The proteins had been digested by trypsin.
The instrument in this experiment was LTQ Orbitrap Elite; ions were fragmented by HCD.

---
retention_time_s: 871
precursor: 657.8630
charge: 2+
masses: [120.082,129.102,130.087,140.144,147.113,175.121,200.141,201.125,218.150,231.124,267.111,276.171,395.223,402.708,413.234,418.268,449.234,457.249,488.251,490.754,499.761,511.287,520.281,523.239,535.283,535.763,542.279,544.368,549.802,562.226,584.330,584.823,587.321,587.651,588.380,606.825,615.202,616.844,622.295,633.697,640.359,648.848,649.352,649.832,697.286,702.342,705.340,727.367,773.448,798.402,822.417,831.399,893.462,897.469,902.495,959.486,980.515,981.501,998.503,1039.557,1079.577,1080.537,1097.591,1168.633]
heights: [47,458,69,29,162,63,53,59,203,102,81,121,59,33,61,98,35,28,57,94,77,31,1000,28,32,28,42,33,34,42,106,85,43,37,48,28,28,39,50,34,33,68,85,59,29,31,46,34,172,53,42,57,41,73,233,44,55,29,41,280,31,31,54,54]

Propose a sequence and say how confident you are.
FKHENAAVTVAK, 0.99

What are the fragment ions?
120.082 = imm(F) | 129.102 = y1-H2O | 130.087 = y1-NH3 | 147.113 = y1 | 200.141 = y2-H2O | 201.125 = y2-NH3 | 218.150 = y2 | 267.111 = internal HE | 276.171 = b2 | 395.223 = b3-H2O | 413.234 = b3 | 418.268 = y4 | 449.234 = b8²⁺ | 490.754 = b9-H2O²⁺ | 499.761 = b9²⁺ | 520.281 = y10²⁺ | 542.279 = b4 | 584.330 = y11²⁺ | 588.380 = y6 | 648.848 = parent-H2O²⁺ | 649.352 = parent-NH3²⁺ | 727.367 = b6 | 773.448 = y8 | 798.402 = b7 | 897.469 = b8 | 902.495 = y9 | 998.503 = b9 | 1039.557 = y10 | 1079.577 = b10-H2O | 1080.537 = b10-NH3 | 1097.591 = b10 | 1168.633 = b11

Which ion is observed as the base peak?
m/z 520.281 is y10²⁺: the last 10 residues (HENAAVTVAK), charge 2+.